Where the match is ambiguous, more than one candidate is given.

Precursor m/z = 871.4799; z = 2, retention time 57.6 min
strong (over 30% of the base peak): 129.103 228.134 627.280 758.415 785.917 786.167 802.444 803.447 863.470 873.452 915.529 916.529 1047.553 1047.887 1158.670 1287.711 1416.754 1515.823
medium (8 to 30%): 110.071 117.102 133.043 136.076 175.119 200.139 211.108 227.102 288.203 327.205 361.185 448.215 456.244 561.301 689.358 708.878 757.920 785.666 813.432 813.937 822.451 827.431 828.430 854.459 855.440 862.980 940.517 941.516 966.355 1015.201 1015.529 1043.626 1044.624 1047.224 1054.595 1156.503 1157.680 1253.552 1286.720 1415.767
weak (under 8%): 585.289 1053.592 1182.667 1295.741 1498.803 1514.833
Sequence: VQVEENKILQISGER
Confidence: 99%
Also possible: nothing close
Formula: C74H128N22O26
Calculated mass: 1740.9370 Da
Intensity explained: 34%
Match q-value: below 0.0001
Order taken from the database: V1-Q2, G13-E14
Explained peaks: y1 (175.119), y3 (361.185), y4 (448.215), y5 (561.301), y6 (689.358), y7 (802.444), y8 (915.529), y9 (1043.626), y10 (1157.680), y11 (1286.720), y12 (1415.767), y13 (1514.833), y13^2+ (757.920), b2 (228.134), b3 (327.205), b4 (456.244), b5 (585.289), b7 (827.431), b8 (940.517), b9 (1053.592), y14-17^2+ (813.432), b2-17 (211.108), a2 (200.139), y7 13C (803.447), y14-17^2+ 13C (813.937)

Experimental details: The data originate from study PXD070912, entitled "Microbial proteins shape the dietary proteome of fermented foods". Conditions of this sample: material: tempeh; extract: SDS lysate, S-Trap tryptic peptides. Protease used: trypsin. Precursors were fragmented using HCD; instrument: Orbitrap Exploris 480.